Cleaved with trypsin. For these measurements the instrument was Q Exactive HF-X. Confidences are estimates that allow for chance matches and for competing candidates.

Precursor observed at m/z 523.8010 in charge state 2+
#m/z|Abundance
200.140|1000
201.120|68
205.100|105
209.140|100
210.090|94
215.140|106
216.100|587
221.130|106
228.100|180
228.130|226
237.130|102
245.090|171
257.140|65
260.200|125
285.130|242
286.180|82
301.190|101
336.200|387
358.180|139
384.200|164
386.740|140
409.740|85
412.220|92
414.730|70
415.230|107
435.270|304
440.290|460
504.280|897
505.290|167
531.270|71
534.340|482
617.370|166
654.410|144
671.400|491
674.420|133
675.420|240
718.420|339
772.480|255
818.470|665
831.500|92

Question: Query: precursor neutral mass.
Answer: (m/z − 1.00728) × 2 = 1045.587 Da.

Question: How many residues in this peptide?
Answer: Its length is 10 residues.

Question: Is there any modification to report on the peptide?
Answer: Yes, the peptide carries oxidation on M8.

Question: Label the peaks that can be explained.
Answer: 260.200 (y2), 504.280 (y4), 617.370 (y5), 718.420 (y6), 831.500 (y7), 216.100 (b3), 440.290 (y4-CH4SO), 412.220 (b5-H2O), 358.180 (internal LPM[Oxidation])

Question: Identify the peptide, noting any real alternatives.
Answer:
* SGALTLPM[Oxidation]LK | 85%
* SGALTLP[Oxidation]MLK | 15%
These differ only in where the modification sits.

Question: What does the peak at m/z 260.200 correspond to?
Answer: The peak at m/z 260.200 is the ion y2, which here means the last 2 residues (LK), charge 1+.

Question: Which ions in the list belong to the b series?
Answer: b3.